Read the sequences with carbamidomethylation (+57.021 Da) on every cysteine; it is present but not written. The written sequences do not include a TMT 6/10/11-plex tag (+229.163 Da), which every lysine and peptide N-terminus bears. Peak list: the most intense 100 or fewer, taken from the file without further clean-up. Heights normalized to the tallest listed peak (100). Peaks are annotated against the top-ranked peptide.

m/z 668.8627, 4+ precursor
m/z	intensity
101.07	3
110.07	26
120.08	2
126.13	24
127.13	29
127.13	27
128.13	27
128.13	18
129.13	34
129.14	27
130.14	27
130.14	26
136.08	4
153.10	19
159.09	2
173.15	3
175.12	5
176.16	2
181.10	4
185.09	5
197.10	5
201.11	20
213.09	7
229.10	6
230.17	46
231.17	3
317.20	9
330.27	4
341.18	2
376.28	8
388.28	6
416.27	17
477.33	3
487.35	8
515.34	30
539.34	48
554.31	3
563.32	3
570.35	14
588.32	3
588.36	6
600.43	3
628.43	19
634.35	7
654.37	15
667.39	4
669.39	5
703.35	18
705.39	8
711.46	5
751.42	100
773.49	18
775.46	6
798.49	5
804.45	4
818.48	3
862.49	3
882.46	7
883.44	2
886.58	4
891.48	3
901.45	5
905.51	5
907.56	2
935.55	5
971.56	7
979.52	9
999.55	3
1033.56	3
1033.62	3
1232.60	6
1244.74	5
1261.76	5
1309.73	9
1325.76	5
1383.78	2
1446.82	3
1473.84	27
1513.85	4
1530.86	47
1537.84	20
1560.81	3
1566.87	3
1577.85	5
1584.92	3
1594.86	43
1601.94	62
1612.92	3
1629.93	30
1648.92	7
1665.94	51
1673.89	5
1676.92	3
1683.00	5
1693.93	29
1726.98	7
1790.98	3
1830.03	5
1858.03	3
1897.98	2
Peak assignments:
ion	m/z
imm H	110.07
reporter ion	126.13
reporter ion	127.13
reporter ion	127.13
reporter ion	128.13
reporter ion	128.13
reporter ion	129.13
reporter ion	129.14
reporter ion	130.14
reporter ion	130.14
imm Y	136.08
int. PD-CO	185.09
int. PM-CO	201.11
int. PD	213.09
int. PM	229.10
tag ion	230.17
tag ion iso1	231.17
b1	317.20
a2	388.28
b2	416.27
a3	487.35
b3	515.34
y2	539.34
int. PDK	570.35
a4	600.43
b4	628.43
y3	654.37
b5-CH4SO	711.46
y4	751.42
b5	775.46
b6-CH4SO	798.49
b6	862.49
y5	882.46
parent+++	891.48
b7-CH4SO	935.55
a7	971.56
y6	979.52
b7	999.55
b10-CH4SO	1261.76
b10	1325.76
b12-CH4SO	1473.84
b13-CH4SO	1530.86
b12	1537.84
y12	1560.81
a13	1566.87
b13-NH3	1577.85
b13	1594.86
b14-CH4SO	1629.93
a14	1665.94
y13	1673.89
b14	1693.93
b15-CH4SO	1726.98
b15	1790.98
b16-CH4SO	1858.03
y15	1897.98
What it could be: {"SVVLM[+15.9949]SHLGRPDGVPMPDKY": "99%"}
Mods: oxidation on M5
Elemental formula: C113[13C]8H196N28[15N]2O33S2
Mass error: -0.5 ppm
Bond coverage: 16 of 19
Source protein: Phosphoglycerate kinase 1 (PGK1, P00558)
Position in protein: 57-76
Taxon: Homo sapiens
Observed mass: 2671.422 Da
Cleavage: one end was not made by the enzyme
Residues the ladder does not order: G9-R10, P11-D12, K19-Y20

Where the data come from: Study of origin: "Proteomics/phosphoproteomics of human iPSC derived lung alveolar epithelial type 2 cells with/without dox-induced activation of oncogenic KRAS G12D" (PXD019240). In terms of species, the sample is from Homo sapiens. Experimental condition: strain: iPSC line with NKX2-1 GFP and SFTPC tdTomato reporters; material: iPSC-derived alveolar epithelial type 2 cells; genotype: doxycycline-inducible KRAS G12D in AAVS1; extract: whole proteome; tmt mix: doxycycline vs vehicle. The peptides result from digestion with trypsin. Instrument: Q Exactive HF-X. Fragments with a clear isotope pattern were recalculated as singly charged ions.